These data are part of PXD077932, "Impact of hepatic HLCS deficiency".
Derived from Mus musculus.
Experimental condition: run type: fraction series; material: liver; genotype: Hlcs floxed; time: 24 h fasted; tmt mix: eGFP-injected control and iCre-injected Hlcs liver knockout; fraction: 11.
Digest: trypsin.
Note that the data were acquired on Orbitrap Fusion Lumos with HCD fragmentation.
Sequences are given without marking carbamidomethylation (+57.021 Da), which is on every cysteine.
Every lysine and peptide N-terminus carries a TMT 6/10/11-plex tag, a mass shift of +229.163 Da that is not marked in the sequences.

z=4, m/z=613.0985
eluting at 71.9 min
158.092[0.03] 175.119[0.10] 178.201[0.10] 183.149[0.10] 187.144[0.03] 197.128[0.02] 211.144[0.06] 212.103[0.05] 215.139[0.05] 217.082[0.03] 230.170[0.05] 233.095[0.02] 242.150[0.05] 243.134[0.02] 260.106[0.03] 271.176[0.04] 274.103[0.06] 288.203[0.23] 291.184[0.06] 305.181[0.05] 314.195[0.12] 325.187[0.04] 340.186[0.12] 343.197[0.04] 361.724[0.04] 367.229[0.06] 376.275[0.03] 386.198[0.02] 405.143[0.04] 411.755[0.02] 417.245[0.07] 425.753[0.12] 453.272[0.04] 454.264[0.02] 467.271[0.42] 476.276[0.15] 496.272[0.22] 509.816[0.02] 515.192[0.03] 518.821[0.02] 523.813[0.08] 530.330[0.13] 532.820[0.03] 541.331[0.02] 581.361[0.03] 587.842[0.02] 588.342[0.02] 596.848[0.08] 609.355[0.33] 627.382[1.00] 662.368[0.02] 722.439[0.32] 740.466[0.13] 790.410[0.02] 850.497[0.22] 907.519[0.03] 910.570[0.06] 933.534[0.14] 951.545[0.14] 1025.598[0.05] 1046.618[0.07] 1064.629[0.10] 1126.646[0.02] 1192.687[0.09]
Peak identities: y1 (175.119), y2 (288.203), y3 (417.245), y4 (530.330), y5 (627.382), y5^2+ (314.195), y6 (740.466), y8 (910.570), y9 (1025.598), y10 (1126.646), b1 (367.229), b2 (496.272), b3 (609.355), b3^2+ (305.181), b4 (722.439), b4^2+ (361.724), b5 (850.497), b5^2+ (425.753), b6 (951.545), b6^2+ (476.276), b7 (1064.629), b7^2+ (532.820), b8 (1192.687), b8^2+ (596.848), b9^2+ (662.368), y1-NH3 (158.092), y2-NH3 (271.176), b6-H2O (933.534), b6-H2O^2+ (467.271), b7-H2O (1046.618), b7-H2O^2+ (523.813), b8-H2O^2+ (587.842), a3 (581.361), int. IP-CO (183.149), int. TL-CO (187.144), int. TL-H2O (197.128), int. IP (211.144), int. TL (215.139), int. TD (217.082), int. MT (233.095), int. IQ (242.150), int. EI (243.134), int. QM (260.106), int. TDG (274.103), int. IQT-H2O (325.187), int. PLE (340.186), int. IQT (343.197), int. MTDG (405.143), int. IPLE (453.272), cleaved tag (230.170), b8-H2O^2+ isotope (588.342)
Best hit: HEIIQTLQMTDGLIPLEIR (confidence 99%)
Calculated mass: 2448.3613 Da | Explained intensity: 93% | Bond coverage: 17 of 18